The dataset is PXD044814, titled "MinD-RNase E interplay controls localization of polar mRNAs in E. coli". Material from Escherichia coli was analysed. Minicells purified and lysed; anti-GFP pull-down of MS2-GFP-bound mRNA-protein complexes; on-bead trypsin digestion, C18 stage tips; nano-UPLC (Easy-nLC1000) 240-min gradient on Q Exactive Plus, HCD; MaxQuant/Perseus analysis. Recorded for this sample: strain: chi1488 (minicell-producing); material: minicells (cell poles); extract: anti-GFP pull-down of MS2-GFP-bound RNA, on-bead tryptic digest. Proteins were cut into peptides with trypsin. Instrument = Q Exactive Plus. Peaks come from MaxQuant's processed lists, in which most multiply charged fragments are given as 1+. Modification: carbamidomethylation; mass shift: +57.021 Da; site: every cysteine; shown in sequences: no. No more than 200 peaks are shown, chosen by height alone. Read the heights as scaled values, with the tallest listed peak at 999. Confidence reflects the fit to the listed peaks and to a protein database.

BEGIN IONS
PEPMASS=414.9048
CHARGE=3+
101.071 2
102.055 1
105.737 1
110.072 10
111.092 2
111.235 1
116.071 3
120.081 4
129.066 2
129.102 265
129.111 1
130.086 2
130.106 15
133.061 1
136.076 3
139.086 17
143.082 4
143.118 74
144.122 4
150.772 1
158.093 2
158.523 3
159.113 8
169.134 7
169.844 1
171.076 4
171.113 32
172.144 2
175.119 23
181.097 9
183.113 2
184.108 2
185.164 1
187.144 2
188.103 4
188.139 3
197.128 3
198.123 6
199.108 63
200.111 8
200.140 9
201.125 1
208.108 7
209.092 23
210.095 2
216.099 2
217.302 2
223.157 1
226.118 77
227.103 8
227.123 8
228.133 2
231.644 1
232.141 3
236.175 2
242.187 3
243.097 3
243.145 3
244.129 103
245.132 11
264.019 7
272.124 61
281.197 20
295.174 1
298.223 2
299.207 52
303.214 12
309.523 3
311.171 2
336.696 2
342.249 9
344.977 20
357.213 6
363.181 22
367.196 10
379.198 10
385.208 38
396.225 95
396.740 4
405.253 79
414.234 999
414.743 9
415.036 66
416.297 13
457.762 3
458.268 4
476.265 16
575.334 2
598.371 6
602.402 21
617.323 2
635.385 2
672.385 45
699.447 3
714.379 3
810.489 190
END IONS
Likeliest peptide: NTLNKPVIMGR (confidence 0.90)
Mods: none | Theoretical neutral mass: 1241.6914 Da | Matched intensity: 5% | Backbone bonds with an ion: 8 of 10 | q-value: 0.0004 | Protein match: Dihydrofolate reductase (folA, P0ABQ4) | Residues: 34-44 | Measured neutral mass: 1241.693 Da
Ions assigned: 672.385 -> y6 | 175.119 -> y1 | 363.181 -> y3 | 476.265 -> y4 | 188.103 -> a2 | 457.762 -> y8^2+ | 232.141 -> y2 | 336.696 -> y6^2+ | 216.099 -> b2 | 575.334 -> y5 | 158.093 -> y1-17 | 311.171 -> b3-18